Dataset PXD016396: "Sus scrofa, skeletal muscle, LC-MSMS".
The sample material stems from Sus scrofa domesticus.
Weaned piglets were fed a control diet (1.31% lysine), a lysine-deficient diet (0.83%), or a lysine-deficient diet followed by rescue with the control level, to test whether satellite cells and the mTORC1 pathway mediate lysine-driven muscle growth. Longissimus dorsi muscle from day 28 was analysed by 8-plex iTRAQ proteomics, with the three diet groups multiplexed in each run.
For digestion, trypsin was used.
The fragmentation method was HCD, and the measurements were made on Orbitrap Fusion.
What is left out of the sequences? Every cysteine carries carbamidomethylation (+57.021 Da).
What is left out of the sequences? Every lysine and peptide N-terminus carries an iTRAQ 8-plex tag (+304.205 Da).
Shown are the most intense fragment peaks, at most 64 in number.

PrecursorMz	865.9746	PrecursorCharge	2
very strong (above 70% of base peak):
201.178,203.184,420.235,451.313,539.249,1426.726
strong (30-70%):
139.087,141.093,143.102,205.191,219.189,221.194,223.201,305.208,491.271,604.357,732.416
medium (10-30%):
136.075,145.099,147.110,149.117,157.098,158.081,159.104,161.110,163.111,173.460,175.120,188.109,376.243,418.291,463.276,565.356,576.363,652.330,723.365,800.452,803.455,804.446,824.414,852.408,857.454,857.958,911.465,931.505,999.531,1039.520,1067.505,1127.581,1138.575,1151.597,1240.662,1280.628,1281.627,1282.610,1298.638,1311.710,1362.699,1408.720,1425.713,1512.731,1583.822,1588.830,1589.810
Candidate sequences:
1) DALQAQGYEK | 99%
Mods: only the fixed ones; Chemical formula: C62[13C]14H123N19[15N]2O24; Mass error: -6.6 ppm; Share of listed intensity explained: 34%; Backbone bonds with an ion: 8 of 9; Order not fixed by the main ion series: G7-Y8
Explained peaks:
- 420.235: b1
- 451.313: y1
- 491.271: b2
- 732.416: b4
- 604.357: b3
- 305.208: cleaved tag
- 1281.627: b9+i
- 803.455: b5
- 1280.628: b9
- 576.363: a3
- 800.452: y4
- 931.505: b6
- 857.958: p-NH3^2+i
- 463.276: a2
- 1127.581: y7
- 136.075: imm Y
- 999.531: y6
- 1151.597: b8
- 911.465: y5-NH3
- 857.454: p-NH3^2
- 1240.662: y8
- 1311.710: y9